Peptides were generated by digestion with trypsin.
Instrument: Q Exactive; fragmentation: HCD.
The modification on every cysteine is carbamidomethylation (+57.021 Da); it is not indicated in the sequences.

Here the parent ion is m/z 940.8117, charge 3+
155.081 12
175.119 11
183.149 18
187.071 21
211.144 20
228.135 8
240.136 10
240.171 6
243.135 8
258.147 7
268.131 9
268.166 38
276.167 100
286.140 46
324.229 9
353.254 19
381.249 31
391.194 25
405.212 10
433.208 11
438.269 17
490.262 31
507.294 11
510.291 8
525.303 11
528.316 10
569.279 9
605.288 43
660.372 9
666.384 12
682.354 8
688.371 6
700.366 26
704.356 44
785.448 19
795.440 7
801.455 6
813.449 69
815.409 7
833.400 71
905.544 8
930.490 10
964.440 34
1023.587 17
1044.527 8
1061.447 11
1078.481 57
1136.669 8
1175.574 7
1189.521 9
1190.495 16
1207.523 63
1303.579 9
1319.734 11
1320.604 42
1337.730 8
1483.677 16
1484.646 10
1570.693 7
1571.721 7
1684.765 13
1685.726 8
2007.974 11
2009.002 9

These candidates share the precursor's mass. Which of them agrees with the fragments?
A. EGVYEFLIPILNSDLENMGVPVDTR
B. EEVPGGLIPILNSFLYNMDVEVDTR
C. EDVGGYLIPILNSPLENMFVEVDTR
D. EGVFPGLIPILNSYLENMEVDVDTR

D, namely EGVFPGLIPILNSYLENMEVDVDTR. Number of matched b and y ions: 6 for A, 10 for B, 4 for C and 21 for D.

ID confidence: very high, 99%
Fragment annotation: 155.081 int. PG | 175.119 y1 | 183.149 int. IP-28 | 187.071 b2 | 211.144 int. IP | 228.135 int. LN | 243.135 int. LE | 258.147 a3 | 268.131 b3-18 | 268.166 int. PGL | 276.167 y2 | 286.140 b3 | 324.229 int. LIP | 381.249 int. PGLI | 391.194 y3 | 405.212 a4 | 433.208 b4 | 438.269 int. PILN | 490.262 y4 | 525.303 int. PILNS | 605.288 y5 | 682.354 b7-18 | 688.371 int. PILNSY | 700.366 b7 | 704.356 y6 | 795.440 b8-18 | 813.449 b8 | 833.400 y7 | 964.440 y8 | 1023.587 b10 | 1061.447 y9-17 | 1078.481 y9 | 1136.669 b11 | 1189.521 y10-18 | 1190.495 y10-17 | 1207.523 y10 | 1303.579 y11-17 | 1319.734 b13-18 | 1320.604 y11 | 1483.677 y12 | 1570.693 y13 | 2007.974 y17